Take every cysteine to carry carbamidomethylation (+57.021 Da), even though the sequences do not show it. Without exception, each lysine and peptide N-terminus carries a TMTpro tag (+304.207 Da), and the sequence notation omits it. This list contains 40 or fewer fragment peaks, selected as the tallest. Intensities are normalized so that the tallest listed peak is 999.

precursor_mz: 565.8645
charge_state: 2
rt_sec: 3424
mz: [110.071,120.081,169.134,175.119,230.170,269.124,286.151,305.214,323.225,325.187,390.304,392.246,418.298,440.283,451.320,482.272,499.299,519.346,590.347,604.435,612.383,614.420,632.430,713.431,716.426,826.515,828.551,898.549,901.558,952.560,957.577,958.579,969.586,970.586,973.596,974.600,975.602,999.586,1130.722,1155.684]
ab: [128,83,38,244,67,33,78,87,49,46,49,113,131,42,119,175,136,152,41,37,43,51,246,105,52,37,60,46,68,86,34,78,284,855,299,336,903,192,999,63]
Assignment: LTIPVQR [low]; alternatively LTLPVQR [low]
Leucine and isoleucine cannot be told apart here.
Fragment assignments for the leading candidate: y1 175.12 | y2-NH3 286.15 | intact tag 305.21 | int. PVQ 325.19 | a1 390.30 | b1 418.30 | y4-NH3 482.27 | y4 499.30 | b2 519.35 | a3 604.44 | y5 612.38 | b3-H2O 614.42 | b3 632.43 | y6 713.43 | b5 828.55 | prec 1130.72

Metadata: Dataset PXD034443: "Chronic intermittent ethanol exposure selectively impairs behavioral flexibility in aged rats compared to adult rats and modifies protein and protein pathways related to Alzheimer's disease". The sample is from Rattus norvegicus. Recorded for this sample: material: hippocampus; time: young adult (8 weeks old at start); tmt mix: ethanol gavage and water gavage rats; fraction: 13. Digestion was done with trypsin. The mass spectrometer was Q Exactive HF.